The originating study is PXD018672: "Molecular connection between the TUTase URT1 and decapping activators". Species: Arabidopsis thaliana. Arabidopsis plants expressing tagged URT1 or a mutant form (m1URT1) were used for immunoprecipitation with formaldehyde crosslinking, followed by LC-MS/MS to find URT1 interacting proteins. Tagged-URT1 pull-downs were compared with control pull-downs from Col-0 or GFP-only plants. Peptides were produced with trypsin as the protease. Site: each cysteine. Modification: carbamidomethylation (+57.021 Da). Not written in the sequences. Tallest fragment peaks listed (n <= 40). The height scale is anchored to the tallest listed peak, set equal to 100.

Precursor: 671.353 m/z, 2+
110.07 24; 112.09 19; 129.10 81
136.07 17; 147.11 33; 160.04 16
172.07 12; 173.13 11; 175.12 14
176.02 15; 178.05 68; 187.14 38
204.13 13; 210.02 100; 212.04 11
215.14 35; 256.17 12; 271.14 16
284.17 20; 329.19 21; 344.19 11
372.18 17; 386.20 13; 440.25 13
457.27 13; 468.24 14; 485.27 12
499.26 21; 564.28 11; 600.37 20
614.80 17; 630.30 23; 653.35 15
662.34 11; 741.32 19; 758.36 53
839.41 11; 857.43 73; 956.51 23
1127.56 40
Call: LTGNVVQMSQHK
Reliability: 99%
Close rivals: nothing close
Modifications: none
Elemental formula: C56H96N18O18S
Monoisotopic mass: 1340.6871 Da
Matched intensity: 56%
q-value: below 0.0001
Precursor neutral mass: 1340.691 Da
Residues whose order the peaks leave open: G3-N4, S9-Q10
Annotation: y1+ (147.11), y2+ (284.17), y4+ (499.26), y5+ (630.30), y6+ (758.36), y7+ (857.43), y10+ (1127.56), y10++ (564.28), y11++ (614.80), b2+ (215.14), b4+ (386.20), b5+ (485.27), y1-H2O+ (129.10), b5-NH3+ (468.24), a2+ (187.14), a5+ (457.27), parent-H2O++ (662.34), int GN (172.07), int GNV (271.14), imm H (110.07)